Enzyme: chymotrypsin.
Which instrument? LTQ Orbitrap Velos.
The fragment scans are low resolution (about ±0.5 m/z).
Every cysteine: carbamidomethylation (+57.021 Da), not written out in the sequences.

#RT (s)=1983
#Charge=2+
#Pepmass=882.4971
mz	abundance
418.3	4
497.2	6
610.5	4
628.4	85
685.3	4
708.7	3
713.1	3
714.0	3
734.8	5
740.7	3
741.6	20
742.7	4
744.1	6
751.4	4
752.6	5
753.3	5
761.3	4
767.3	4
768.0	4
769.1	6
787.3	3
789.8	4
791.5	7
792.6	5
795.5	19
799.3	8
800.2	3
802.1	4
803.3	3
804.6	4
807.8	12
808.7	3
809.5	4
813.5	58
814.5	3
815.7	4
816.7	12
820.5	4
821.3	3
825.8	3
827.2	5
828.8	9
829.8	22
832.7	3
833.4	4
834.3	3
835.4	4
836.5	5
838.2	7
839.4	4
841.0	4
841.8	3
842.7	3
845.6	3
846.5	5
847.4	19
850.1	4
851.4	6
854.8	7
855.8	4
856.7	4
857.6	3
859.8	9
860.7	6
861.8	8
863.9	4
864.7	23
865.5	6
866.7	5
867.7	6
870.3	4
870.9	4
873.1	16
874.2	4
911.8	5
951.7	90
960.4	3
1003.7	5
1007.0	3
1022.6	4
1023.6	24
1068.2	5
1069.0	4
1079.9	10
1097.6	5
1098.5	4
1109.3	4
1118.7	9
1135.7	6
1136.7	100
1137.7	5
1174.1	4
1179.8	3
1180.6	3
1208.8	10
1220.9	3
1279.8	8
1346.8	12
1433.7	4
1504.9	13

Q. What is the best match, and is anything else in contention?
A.
  VQGTVAEGAPIIPISAQL (very strong, 99%)

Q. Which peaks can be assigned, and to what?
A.
y4+ 418.3
y6-H2O+ 610.5
y6+ 628.4
y7+ 741.6
y7+ isotope 742.7
b9-H2O+ 795.5
b9+ 813.5
b9+ isotope 814.5
y8+ 854.8
y8+ isotope 855.8
y9+ 951.7
y10+ 1022.6
b11+ 1023.6
y11+ 1079.9
b12-H2O+ 1118.7
b12+ 1136.7
b12+ isotope 1137.7
y12+ 1208.8
y13+ 1279.8
b14+ 1346.8
b16+ 1504.9